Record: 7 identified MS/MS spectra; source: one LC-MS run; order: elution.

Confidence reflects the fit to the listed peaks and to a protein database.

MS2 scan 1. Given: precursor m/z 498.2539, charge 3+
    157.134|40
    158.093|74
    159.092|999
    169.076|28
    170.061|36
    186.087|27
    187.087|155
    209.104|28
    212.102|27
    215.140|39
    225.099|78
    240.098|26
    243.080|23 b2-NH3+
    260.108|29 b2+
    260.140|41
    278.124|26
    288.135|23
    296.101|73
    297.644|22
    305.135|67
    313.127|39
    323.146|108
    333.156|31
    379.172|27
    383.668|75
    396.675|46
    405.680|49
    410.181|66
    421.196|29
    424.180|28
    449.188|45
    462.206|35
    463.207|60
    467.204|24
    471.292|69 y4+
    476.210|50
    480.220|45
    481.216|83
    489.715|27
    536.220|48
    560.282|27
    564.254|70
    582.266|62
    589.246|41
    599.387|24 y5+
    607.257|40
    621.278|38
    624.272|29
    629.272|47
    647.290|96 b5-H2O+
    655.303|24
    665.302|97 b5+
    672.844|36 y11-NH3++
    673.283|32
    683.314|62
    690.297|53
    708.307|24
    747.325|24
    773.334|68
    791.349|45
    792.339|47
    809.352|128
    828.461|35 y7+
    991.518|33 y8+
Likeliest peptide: MQELYNDKPNLK
ID confidence: fairly confident, 90%

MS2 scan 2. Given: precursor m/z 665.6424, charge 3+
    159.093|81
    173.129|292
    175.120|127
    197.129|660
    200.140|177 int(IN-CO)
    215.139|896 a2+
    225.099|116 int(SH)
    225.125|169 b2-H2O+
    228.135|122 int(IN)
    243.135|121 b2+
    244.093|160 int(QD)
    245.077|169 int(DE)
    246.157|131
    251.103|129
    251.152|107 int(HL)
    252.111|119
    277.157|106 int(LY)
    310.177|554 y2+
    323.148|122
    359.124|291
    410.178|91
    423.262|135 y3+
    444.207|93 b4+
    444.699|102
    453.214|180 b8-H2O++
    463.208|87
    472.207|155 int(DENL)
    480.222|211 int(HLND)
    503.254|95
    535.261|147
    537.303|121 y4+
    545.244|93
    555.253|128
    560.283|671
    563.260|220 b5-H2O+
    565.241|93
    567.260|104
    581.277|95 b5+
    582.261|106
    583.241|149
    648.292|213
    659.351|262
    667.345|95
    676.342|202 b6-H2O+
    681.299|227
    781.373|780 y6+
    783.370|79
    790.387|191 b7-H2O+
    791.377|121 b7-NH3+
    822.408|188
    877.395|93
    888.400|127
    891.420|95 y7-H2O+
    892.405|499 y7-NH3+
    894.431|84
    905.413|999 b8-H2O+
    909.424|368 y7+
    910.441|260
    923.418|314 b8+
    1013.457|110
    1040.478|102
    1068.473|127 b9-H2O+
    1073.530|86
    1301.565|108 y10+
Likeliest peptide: EINSHLNDYQDENLYK
ID confidence: confident, 99%

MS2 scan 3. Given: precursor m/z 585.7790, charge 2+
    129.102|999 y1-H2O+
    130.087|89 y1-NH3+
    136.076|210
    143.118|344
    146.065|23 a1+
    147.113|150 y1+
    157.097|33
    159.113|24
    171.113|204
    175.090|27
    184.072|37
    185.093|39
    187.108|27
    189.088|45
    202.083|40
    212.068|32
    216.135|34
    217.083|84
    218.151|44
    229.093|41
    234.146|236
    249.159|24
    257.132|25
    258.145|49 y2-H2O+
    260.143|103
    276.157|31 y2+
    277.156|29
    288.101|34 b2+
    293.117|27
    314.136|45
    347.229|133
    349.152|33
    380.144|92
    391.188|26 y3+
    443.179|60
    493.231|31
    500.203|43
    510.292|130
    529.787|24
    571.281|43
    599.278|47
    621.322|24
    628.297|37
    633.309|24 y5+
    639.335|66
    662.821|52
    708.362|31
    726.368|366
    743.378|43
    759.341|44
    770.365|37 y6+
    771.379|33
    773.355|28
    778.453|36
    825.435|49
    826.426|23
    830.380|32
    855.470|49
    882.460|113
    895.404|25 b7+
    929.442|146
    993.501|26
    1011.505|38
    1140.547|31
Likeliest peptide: [+42.0106]-MNIHEIDEK
ID confidence: fairly confident, 90%
Likely co-fragmented peptide: VAMKPSEEGVSEYLSK (3+), giving b2+ 171.113, y2+ 234.146, y3+ 347.229, y4+ 510.292, y5+ 639.335, y6+ 726.368, b7+ 743.378, y7+ 825.435, y8+ 882.460, b9+ 929.442, y9+ 1011.505, y10+ 1140.547

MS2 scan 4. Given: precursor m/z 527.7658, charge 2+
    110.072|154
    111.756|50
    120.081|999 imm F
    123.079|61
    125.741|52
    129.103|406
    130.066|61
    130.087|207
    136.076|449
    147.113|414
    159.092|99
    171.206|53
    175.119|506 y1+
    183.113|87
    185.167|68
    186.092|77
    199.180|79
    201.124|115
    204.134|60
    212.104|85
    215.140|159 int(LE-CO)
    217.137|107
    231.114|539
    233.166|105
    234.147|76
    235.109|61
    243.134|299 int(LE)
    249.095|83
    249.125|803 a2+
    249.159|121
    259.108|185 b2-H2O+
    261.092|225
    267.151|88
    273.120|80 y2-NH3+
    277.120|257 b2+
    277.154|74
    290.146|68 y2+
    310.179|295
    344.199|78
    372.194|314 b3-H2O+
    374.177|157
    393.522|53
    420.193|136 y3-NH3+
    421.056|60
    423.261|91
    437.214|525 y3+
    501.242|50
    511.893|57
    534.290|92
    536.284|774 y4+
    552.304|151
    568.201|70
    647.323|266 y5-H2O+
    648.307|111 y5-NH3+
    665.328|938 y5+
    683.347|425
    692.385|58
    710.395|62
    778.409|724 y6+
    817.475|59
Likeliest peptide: EFLEVFDR
ID confidence: confident, 99%

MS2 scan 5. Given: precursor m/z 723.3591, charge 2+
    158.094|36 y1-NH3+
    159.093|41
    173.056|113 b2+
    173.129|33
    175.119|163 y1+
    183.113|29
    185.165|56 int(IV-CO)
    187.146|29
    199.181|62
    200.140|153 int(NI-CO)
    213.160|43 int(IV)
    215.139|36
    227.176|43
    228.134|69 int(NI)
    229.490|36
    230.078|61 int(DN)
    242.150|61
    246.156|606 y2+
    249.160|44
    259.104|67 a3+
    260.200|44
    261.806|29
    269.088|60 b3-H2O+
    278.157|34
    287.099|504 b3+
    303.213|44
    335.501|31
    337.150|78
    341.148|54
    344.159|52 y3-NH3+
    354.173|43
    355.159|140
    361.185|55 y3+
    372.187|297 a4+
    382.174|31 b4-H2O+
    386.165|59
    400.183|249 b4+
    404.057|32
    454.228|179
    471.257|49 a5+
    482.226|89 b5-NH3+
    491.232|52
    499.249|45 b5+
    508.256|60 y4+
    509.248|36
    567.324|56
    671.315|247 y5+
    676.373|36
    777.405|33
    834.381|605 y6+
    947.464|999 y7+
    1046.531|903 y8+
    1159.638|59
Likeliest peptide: GDNIVLYYFDAR
ID confidence: confident, 99%

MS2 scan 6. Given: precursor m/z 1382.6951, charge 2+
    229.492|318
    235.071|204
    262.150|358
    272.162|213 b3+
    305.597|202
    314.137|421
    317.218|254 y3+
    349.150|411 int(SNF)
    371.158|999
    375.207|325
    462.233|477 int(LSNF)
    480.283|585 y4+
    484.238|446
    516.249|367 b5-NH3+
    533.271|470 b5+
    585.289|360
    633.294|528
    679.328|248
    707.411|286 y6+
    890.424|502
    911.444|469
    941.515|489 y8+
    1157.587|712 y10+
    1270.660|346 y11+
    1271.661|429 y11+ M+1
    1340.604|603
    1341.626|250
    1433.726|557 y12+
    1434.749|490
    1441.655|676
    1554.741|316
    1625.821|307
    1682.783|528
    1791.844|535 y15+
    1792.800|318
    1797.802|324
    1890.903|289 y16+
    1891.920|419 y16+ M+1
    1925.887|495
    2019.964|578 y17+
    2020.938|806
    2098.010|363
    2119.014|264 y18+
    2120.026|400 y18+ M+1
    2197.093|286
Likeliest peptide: ALSNFLVEVDNEYITDSFNLYGLK
ID confidence: confident, 99%

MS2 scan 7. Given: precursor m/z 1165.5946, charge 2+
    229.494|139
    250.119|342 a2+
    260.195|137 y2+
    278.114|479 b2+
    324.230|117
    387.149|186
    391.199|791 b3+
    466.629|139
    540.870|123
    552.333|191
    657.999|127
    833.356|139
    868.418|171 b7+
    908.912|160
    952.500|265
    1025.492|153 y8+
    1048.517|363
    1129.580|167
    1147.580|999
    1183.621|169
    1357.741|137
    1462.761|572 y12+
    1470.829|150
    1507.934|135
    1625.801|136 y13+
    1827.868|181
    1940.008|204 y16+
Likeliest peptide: NYIISNYPNLLNYMDEIIK
ID confidence: fairly confident, 90%

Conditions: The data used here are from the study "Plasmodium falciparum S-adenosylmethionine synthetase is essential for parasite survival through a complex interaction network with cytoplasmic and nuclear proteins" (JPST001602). Experimental condition: organism: Plasmodium falciparum; strain: NF54; extract: streptavidin pull-down of biotinylated proteins; method: nanoLC-MS/MS Orbitrap Exploris 480 DDA positive mode. Protease: trypsin. Fragmentation mode: HCD.